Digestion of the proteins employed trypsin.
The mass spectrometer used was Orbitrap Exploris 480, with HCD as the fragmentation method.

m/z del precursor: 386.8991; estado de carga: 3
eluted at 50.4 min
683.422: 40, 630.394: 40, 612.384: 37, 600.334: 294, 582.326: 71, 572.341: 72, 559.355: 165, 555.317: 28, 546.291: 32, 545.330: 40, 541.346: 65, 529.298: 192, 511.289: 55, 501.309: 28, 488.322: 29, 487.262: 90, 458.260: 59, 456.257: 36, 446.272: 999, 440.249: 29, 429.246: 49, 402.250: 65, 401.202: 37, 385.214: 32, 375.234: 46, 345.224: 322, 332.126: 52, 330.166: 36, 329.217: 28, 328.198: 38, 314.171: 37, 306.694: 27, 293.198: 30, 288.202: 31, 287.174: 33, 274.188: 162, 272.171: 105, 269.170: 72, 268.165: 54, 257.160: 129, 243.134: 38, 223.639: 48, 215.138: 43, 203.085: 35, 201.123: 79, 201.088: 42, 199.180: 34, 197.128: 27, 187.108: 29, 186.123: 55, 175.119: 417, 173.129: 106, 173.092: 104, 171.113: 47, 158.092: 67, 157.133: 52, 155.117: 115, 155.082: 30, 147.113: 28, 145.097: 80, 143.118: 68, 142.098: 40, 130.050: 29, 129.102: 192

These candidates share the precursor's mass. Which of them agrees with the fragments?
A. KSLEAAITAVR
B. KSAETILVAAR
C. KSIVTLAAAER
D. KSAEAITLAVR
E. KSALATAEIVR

The answer is A, KSLEAAITAVR.

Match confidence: almost certain, 99%
Identified fragments:
* 446.27 = y4
* 175.12 = y1
* 345.22 = y3
* 600.33 = b6
* 529.30 = b5
* 559.36 = y5
* 274.19 = y2
* 257.16 = y2-NH3
* 173.13 = int. SL-CO
* 173.09 = int. TA
* 145.10 = int. TA-CO
* 201.12 = int. SL
* 572.34 = a6
* 582.33 = b6-H2O
* 143.12 = int. AV-CO
* 158.09 = y1-NH3
* 541.35 = y5-H2O
* 458.26 = b4
* 511.29 = b5-H2O
* 429.25 = y4-NH3
* 223.64 = y4++
* 171.11 = int. AV
* 215.14 = int. IT
* 201.09 = int. EA
* 630.39 = y6
* 683.42 = y7-H2O
* 328.20 = y3-NH3
* 243.13 = int. LE
* 314.17 = int. LEA
* 401.20 = int. SLEA
* 612.38 = y6-H2O
* 330.17 = int. SLE
* 155.08 = int. TA-H2O
* 440.25 = b4-H2O
* 329.22 = b3
* 306.69 = y6-H2O++
* 197.13 = int. IT-H2O